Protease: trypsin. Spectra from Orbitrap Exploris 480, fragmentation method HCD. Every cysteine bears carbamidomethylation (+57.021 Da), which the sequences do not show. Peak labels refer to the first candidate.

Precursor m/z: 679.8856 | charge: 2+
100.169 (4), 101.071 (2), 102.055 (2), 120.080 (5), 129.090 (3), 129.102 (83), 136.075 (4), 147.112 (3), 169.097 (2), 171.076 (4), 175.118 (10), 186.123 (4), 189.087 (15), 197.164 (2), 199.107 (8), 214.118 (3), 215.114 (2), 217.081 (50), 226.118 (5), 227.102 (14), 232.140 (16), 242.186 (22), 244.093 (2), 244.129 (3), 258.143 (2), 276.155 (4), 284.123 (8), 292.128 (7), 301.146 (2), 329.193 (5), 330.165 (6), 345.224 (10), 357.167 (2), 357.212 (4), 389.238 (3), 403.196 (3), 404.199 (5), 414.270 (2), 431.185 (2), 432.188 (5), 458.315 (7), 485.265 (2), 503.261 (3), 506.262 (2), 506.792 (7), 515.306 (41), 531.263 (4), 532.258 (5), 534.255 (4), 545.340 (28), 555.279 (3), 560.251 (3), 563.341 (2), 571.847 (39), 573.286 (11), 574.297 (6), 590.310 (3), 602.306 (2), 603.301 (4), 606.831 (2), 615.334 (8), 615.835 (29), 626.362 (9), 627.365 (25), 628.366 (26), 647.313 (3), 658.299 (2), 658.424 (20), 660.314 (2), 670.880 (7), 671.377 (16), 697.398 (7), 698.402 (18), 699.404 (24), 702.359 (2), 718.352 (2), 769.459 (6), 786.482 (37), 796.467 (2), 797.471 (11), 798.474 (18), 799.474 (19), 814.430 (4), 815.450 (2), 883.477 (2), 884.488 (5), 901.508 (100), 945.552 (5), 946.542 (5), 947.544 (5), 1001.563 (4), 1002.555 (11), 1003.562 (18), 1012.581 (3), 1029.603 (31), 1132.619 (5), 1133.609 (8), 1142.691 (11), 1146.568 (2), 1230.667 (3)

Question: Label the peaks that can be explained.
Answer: y8 at 901.51; b2 at 217.08; y9^2+ at 515.31; y10^2+ at 571.85; y7 at 786.48; y9 at 1029.60; y5 at 545.34; y11-H2O^2+ at 627.37; internal LK at 242.19; y6 at 658.42; y2 at 232.14; parent-NH3^2+ at 671.38; a2 at 189.09; b5 at 573.29; y10 at 1142.69; y3 at 345.22; y1 at 175.12; parent-H2O^2+ at 670.88; y9-NH3^2+ at 506.79; b3 at 330.17; y7-NH3 at 769.46; y8-NH3 at 884.49; internal LKD at 357.21; b7 at 814.43; b5-H2O at 555.28; y9-NH3 at 1012.58; internal KD at 244.13; immonium Q at 101.07; y2-NH3 at 215.11; internal DQ at 244.09; immonium E at 102.06

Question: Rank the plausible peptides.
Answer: SELKDQLSLLGR (99%)

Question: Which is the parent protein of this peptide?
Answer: NADPH-dependent 7-cyano-7-deazaguanine reductase (queF, A0A6N2XJM3, Bacteroides intestinalis), residues 2 to 13.